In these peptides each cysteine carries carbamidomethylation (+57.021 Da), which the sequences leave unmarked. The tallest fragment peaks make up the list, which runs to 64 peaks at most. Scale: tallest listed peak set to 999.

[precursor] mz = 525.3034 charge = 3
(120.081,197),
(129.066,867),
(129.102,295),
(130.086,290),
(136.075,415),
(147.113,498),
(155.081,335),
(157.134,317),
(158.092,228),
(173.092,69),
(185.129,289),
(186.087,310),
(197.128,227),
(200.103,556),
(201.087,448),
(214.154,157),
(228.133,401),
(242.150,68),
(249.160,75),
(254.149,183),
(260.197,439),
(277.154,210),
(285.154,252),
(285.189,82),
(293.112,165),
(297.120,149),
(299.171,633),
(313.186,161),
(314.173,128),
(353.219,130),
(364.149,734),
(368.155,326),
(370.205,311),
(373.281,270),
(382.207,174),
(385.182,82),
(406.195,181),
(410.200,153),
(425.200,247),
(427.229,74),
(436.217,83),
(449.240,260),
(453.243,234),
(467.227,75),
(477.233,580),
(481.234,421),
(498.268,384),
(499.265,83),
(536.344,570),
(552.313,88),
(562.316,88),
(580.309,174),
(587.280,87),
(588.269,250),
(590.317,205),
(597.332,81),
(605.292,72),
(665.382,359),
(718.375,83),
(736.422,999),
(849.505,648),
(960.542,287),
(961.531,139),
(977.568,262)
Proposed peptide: GAALNAVQIAEYLIK
Confidence in the match: 99%
PTMs: none
Elemental formula: C72H120N18O21
Error: +0.5 ppm
Matched intensity: 78%
Bonds covered: 13 of 14
Ions assigned:
736.422,y6
129.066,b2
364.149,internal AEY
849.505,y7
299.171,internal ALN
477.233,internal IAEY
536.344,y4
200.103,b3
147.113,y1
201.087,internal AE
260.197,y2
481.234,b6-NH3
136.075,imm. Y
228.133,internal LN
498.268,b6
665.382,y5
157.134,internal AL-CO
370.205,internal AALN
186.087,internal NA
129.102,y1-H2O
130.086,y1-NH3
185.129,internal AL
960.542,y8-NH3
373.281,y3
977.568,y8
285.154,internal NAV
158.092,internal NA-CO
277.154,internal YL
406.195,internal EYL
580.309,b7-NH3
293.112,internal EY
313.186,b4
214.154,internal QI-CO
410.200,b5-NH3
314.173,internal IAE
285.189,a4
597.332,b7
249.160,internal YL-CO
427.229,b5
173.092,internal AE-CO
242.150,internal QI

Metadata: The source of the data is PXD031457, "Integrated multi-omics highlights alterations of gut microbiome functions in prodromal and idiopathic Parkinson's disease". Sample conditions: organism: human gut metagenome; material: feces. Enzymatic digestion was performed using trypsin. The peptides were measured on Q Exactive HF.